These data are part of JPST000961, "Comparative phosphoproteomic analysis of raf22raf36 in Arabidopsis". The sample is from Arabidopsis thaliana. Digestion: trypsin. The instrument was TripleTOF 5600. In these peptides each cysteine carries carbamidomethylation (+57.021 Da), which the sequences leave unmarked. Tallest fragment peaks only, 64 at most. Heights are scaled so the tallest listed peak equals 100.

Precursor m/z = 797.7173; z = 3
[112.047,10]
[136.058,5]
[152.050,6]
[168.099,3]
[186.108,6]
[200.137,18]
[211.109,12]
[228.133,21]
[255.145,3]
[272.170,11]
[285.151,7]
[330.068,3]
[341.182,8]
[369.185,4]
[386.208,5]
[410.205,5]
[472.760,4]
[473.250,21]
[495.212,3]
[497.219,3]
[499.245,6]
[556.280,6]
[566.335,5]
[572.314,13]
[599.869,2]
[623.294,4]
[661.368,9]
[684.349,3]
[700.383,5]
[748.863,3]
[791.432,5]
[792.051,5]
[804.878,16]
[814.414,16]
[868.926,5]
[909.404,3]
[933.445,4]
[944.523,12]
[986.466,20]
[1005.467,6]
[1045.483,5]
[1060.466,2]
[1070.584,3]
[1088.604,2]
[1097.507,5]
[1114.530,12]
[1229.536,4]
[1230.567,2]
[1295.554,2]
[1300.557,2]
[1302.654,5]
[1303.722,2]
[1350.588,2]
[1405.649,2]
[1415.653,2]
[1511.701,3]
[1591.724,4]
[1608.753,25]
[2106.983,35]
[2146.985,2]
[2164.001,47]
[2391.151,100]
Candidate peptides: {"NLGPGSEKPPNADQGDNQVSNPR": "99%"}
Modifications: none
Bonds covered: 16 of 22
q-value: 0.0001
Order not shown by the fragments: N1-L2, G5-S6, P10-A12, G15-D16, P22-R23
Peak identities: 272.170 [y2] | 386.208 [y3] | 473.250 [y4] | 572.314 [y5] | 700.383 [y6] | 814.414 [y7] | 986.466 [y9] | 1114.530 [y10] | 1229.536 [y11] | 1511.701 [y14] | 1608.753 [y15] | 804.878 [y15++] | 868.926 [y16++] | 933.445 [y17++] | 1005.467 [y19++] | 2106.983 [y20] | 2164.001 [y21] | 228.133 [b2] | 285.151 [b3] | 1405.649 [b14] | 1060.466 [b21++] | 255.145 [y2-NH3] | 369.185 [y3-NH3] | 1097.507 [y10-NH3] | 1591.724 [y15-NH3] | 1045.483 [y20-NH3++] | 2146.985 [y21-NH3] | 211.109 [b2-NH3] | 200.137 [a2] | 792.051 [parent-NH3+++]